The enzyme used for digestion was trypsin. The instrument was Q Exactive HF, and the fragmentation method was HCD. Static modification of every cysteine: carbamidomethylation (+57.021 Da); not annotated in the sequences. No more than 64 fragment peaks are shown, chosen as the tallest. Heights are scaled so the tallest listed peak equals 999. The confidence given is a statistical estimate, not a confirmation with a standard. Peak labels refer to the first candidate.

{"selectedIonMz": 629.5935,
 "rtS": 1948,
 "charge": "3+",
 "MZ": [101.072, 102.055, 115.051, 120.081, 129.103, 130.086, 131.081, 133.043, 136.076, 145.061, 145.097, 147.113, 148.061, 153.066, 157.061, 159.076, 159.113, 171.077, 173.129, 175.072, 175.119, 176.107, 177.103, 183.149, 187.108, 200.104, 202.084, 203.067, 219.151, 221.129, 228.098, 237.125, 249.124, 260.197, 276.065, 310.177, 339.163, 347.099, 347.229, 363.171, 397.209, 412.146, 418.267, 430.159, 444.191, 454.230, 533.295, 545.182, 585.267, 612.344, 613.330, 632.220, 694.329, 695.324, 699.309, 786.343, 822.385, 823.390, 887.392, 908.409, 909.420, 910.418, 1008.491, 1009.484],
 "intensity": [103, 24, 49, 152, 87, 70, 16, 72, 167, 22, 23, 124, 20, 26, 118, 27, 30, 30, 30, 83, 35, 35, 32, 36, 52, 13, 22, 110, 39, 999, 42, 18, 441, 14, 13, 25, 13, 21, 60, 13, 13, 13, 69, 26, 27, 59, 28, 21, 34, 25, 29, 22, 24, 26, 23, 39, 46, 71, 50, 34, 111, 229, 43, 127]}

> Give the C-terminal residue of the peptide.
Lysine, K.

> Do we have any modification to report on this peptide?
None to report.

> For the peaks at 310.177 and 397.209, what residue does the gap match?
The distance between the peaks is 87.032, which fits the residue mass of serine (S), 87.032.

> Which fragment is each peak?
147.113 y1
310.177 y2
397.209 y3
454.230 y4
585.267 y5
699.309 y6
786.343 y7
887.392 y8
203.067 b2
129.103 y1-H2O
130.086 y1-NH3
430.159 b5-H2O
175.072 a2
133.043 imm C(cam)
136.076 imm Y

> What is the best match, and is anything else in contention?
SDSGTYGCTATSNMGSYK
Certainty: 0.99
Probable co-eluting peptide: TFVSGACDASIK/2 at m/z 628.30, with b2 249.124, y2 260.197, y3 347.229, y4 418.267, y5 533.295, y9 908.409